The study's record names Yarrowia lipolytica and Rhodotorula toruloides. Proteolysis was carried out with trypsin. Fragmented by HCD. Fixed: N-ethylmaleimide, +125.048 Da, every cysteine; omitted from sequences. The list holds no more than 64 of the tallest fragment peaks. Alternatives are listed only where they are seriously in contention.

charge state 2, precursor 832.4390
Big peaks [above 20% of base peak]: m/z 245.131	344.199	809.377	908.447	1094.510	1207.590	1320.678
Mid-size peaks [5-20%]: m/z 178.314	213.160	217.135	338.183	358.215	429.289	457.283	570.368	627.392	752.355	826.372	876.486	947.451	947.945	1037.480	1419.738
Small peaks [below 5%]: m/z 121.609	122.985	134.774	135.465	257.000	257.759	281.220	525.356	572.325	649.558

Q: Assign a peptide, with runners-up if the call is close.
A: MLVLLGEVGGVEEYR [99%]

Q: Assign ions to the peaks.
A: int(LV) (213.16) | a2 (217.14) | b2 (245.13) | y2 (338.18) | b3 (344.20) | a4 (429.29) | b4 (457.28) | b5 (570.37) | b6 (627.39) | y6 (752.36) | y7 (809.38) | y8 (908.45) | y9 (1037.48) | y10 (1094.51) | y11 (1207.59) | y12 (1320.68) | y13 (1419.74)

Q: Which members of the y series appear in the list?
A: y2, y6, y7, y8, y9, y10, y11, y12 and y13.

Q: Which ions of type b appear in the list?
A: b2, b3, b4, b5 and b6.

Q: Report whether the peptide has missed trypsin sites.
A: No.

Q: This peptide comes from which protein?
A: ATP citrate synthase (Rt10032_c10g4086, A0A511KI61, Rhodotorula toruloides), residues 777 to 791; number of other genes with the same peptide: 3.